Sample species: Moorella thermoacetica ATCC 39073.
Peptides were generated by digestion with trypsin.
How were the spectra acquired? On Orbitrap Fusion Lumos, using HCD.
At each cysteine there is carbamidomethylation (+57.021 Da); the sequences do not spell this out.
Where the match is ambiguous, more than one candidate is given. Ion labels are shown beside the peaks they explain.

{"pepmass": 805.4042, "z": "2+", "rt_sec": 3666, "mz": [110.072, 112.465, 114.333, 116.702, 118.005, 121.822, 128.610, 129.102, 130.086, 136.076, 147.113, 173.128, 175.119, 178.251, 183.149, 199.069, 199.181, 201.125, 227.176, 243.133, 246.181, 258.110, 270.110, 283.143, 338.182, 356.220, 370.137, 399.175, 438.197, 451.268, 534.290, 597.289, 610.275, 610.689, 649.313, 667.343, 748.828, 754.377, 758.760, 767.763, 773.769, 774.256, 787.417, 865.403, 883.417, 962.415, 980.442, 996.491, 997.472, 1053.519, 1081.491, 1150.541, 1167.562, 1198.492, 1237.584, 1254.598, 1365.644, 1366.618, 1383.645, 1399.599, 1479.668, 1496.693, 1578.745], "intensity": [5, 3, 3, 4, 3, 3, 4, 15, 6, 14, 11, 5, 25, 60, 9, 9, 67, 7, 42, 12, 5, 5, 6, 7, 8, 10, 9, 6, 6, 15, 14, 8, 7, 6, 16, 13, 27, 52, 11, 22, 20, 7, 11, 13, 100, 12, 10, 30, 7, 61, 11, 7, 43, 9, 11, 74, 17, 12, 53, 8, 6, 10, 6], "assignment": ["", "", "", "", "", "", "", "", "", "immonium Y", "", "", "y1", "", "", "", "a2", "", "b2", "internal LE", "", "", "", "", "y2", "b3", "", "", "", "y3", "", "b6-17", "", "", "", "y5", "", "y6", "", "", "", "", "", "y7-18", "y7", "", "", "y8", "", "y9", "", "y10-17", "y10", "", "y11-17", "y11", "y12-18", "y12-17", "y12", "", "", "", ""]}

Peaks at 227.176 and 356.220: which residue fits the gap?
Gap of 129.044 observed, consistent with residue mass 129.043 for glutamate (E).

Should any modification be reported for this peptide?
None to report.

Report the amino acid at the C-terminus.
Arginine, symbol R.

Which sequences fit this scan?
LLESNGIESSELYR - confident, 99%

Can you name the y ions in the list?
y1, y2, y3, y5, y6, y7, y8, y9, y10, y11 and y12.

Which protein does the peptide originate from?
Penicillin-binding protein 1A (Moth_1710, Q2RHS7), residues 288 to 301 (shared; other genes: 1).

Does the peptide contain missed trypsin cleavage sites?
No, none.